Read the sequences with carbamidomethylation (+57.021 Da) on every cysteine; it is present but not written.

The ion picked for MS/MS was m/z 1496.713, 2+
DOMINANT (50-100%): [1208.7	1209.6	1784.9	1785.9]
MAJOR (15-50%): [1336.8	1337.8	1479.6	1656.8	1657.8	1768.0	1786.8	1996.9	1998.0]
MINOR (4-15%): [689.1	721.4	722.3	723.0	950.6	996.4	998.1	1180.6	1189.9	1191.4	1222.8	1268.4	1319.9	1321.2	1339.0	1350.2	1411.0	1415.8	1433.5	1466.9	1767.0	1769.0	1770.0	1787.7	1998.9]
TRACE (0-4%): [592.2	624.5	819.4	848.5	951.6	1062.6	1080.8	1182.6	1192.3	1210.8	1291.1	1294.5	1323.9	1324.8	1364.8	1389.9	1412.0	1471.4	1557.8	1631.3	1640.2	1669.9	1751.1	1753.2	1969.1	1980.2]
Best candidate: no peptide assigned

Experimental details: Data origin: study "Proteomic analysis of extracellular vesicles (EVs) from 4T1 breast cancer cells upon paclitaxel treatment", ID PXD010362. Sample source (organism): Mus musculus. Sample details: strain: 4T1; material: extracellular vesicles; treatment: paclitaxel; time: 72 h; medium: EV-depleted medium with 5% FBS. Recorded on LTQ Orbitrap Elite. Fragment masses are of low resolution, good to about 0.5 m/z.